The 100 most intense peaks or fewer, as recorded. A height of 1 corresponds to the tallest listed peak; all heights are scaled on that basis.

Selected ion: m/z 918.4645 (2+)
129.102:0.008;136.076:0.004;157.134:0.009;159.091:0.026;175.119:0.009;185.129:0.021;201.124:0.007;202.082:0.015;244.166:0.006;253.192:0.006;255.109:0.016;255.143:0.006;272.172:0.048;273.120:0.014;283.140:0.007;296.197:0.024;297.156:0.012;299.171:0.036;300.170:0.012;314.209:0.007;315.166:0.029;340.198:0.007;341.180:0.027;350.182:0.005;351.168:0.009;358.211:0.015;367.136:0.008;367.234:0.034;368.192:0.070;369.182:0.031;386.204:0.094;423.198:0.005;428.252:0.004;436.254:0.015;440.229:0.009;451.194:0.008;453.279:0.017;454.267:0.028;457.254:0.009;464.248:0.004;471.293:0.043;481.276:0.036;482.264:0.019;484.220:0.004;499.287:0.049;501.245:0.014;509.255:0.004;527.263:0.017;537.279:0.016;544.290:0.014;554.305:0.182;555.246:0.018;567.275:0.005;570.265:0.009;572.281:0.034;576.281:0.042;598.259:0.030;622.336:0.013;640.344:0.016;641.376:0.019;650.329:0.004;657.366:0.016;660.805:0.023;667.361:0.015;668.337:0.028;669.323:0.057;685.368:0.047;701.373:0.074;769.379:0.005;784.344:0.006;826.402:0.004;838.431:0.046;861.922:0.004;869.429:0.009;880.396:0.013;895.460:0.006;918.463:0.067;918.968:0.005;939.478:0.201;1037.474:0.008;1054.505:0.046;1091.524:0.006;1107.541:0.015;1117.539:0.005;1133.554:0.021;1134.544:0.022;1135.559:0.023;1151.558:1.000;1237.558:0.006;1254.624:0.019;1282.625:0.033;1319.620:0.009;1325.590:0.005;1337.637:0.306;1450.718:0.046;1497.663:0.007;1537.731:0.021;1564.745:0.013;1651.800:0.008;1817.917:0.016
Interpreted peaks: 175.119 y1, 272.172 y2, 457.254 y4, 554.305 y5, 701.373 y6, 838.431 y7, 939.478 y8, 1054.505 y9, 1151.558 y10, 576.281 y10^2+, 1337.637 y11, 669.323 y11^2+, 769.379 y13^2+, 1651.800 y14, 826.402 y14^2+, 861.922 y15^2+, 185.129 b2, 299.171 b3, 386.204 b4, 499.287 b5, 685.368 b6, 1135.559 b10, 1282.625 b11, 1450.718 b13, 1564.745 b14, 255.143 y2-NH3, 440.229 y4-NH3, 537.279 y5-NH3, 1037.474 y9-NH3, 1133.554 y10-H2O, 567.275 y10-H2O^2+, 1319.620 y11-H2O, 660.805 y11-NH3^2+, 368.192 b4-H2O, 481.276 b5-H2O, 482.264 b5-NH3, 667.361 b6-H2O, 668.337 b6-NH3, 1117.539 b10-H2O, 157.134 a2, 358.211 a4, 471.293 a5, 1254.624 a11, 918.463 prec^2+, 201.124 internal SL, 202.082 internal NS, 255.109 internal ANS-H2O, 273.120 internal ANS, 283.140 internal PAN, 297.156 internal NSL-H2O, 300.170 internal LW, 315.166 internal NSL, 451.194 internal PDTH, 501.245 internal NSLW, 598.259 internal PDTHF, 159.091 imm W, 918.968 prec^2+ isotope
Putative peptide: IANSLWPDTHFPANPR
Match confidence: 0.99
Modifications: none | Chemical formula: C84H122N24O23 | Error: +1.6 ppm | Explained intensity: 85% | Bond coverage: 15 of 15 | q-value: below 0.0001 | From protein: Amidase domain-containing protein (SMACR_06652, A0A8S8ZT50) | Protein positions: 122-137 | Species: Sordaria macrospora

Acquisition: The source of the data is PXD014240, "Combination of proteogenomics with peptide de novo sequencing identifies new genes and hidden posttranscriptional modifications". The material is from Sordaria macrospora. Sample conditions: strain: R19027 (wild type); genotype: wild type; genome: PRJNA391581; material: mycelium; time: 7 days; medium: BMM liquid medium; method: trypsin digestion, pH 8. Protease used: trypsin.